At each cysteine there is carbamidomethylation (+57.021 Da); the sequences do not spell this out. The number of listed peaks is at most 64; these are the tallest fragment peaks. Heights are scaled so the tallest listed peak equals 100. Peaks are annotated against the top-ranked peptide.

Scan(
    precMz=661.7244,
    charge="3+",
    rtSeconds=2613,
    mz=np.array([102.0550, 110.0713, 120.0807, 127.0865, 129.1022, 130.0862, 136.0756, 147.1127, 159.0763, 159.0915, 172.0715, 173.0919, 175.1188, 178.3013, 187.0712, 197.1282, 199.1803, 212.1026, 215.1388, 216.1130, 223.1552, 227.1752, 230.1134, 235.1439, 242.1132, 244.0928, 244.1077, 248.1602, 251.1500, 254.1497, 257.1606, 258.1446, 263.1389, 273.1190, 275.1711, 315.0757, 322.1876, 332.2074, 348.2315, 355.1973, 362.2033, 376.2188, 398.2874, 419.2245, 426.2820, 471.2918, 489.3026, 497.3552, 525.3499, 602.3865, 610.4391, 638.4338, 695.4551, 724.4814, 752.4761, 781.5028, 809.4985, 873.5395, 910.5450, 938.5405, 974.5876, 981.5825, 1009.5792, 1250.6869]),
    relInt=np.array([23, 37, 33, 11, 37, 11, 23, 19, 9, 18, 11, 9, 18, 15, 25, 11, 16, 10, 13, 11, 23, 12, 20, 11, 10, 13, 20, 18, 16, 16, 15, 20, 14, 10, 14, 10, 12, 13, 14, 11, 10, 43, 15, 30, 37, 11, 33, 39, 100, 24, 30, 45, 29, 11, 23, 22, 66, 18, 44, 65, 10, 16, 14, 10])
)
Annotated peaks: y1 at 147.1127, y2 at 275.1711, y3 at 376.2188, y4 at 489.3026, y5 at 602.3865, y8 at 873.5395, y9 at 974.5876, b4 at 426.2820, b5 at 525.3499, b6 at 638.4338, b7 at 695.4551, b7²⁺ at 348.2315, b8 at 752.4761, b9 at 809.4985, b10 at 938.5405, b11 at 1009.5792, y1-H2O at 129.1022, y1-NH3 at 130.0862, y2-H2O at 257.1606, y2-NH3 at 258.1446, y4-H2O at 471.2918, b14-H2O at 1250.6869, a4 at 398.2874, a5 at 497.3552, a6 at 610.4391, a8 at 724.4814, a9 at 781.5028, a10 at 910.5450, a11 at 981.5825, int(TG) at 159.0763, int(GGG) at 172.0715, int(AT) at 173.0919, int(GE) at 187.0712, int(TL-H2O) at 197.1282, int(LI-CO) at 199.1803, int(TQ-H2O) at 212.1026, int(TL) at 215.1388, int(LI) at 227.1752, int(TQ) at 230.1134, int(GGE) at 244.0928, E immonium at 102.0550
Suggested sequence: RAVVVLGGGEATGTLILTQK
Match probability: 99%
Formula: C87H155N25O27; Mass error: -0.5 ppm; Share of listed intensity explained: 72%; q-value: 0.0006; Source protein: superoxide dismutase (O3P69_010509, A0AAW0TTE9); Protein positions: 172-191; Protein's organism: Scylla paramamosain; Stretches of unproven order: R1-V4, G13-L15

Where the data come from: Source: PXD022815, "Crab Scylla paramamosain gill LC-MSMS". Sample: Scylla paramamosain. The proteins were cleaved with trypsin. Data were collected with HCD fragmentation on Orbitrap Fusion Lumos.